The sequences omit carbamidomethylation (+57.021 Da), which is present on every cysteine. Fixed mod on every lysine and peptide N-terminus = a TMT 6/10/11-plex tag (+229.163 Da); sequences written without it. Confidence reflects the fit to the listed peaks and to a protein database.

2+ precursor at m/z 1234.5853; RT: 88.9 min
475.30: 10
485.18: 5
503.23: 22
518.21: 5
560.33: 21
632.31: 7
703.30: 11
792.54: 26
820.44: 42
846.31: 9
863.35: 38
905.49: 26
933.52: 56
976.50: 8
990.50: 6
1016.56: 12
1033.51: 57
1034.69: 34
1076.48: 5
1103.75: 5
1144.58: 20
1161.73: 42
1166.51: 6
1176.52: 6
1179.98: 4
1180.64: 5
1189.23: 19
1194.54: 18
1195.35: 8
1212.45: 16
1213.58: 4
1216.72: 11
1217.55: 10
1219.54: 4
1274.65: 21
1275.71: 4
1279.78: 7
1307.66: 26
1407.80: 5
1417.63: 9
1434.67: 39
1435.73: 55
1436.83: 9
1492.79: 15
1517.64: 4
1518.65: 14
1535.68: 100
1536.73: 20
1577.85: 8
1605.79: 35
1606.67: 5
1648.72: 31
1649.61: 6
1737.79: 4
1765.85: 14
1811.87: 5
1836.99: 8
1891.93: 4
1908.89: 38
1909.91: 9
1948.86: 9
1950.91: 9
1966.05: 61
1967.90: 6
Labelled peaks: 518.21 y4, 632.31 y5, 703.30 y6, 863.35 y7, 976.50 y8, 1033.51 y9, 1161.73 y10, 1274.65 y11, 1434.67 y12, 1535.68 y13, 1648.72 y14, 1811.87 y15, 1908.89 y16, 1966.05 y17, 1076.48 y18²⁺, 503.23 b2, 560.33 b3, 820.44 b5, 933.52 b6, 1194.54 b8, 1307.66 b9, 1435.73 b10, 1492.79 b11, 1605.79 b12, 1765.85 b13, 1836.99 b14, 1950.91 b15, 846.31 y7-NH3, 1144.58 y10-NH3, 1417.63 y12-NH3, 1517.64 y13-H2O, 1518.65 y13-NH3, 1891.93 y16-NH3, 1948.86 y17-NH3, 485.18 b2-H2O, 1016.56 b7-H2O, 1176.52 b8-H2O, 475.30 a2, 792.54 a5, 905.49 a6, 1166.51 a8, 1279.78 a9, 1407.80 a10, 1577.85 a12, 1737.79 a13, 1034.69 y9 13C, 1195.35 b8 13C, 1275.71 y11 13C, 1436.83 b10 13C, 1536.73 y13 13C, 1606.67 b12 13C, 1649.61 y14 13C, 1909.91 y16 13C
Peptide call: SWGPYITCIQGLCANNNDR
Match probability: 99%
Chemical formula: C102[13C]4H163N30[15N]O33S2
Monoisotopic mass: 2467.1576 Da
Error: -0.6 ppm
Protein: Transcobalamin-1 (TCN1, P20061)
Location: 381-399
Protein's organism: Homo sapiens
Neutral mass: 2467.156 Da

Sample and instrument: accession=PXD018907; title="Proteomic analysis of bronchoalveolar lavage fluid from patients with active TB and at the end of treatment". Derived from Homo sapiens. Sample conditions: material: bronchoalveolar lavage fluid supernatant; mixed groups: active TB pretreatment and end of treatment in one TMT set; extract: albumin and IgG depleted, C18 StageTip fractionated peptides; fraction: fraction 8. The digest was prepared with trypsin. Instrument: Orbitrap Fusion Lumos, CID. Fragment masses are of low resolution, good to about 0.5 m/z.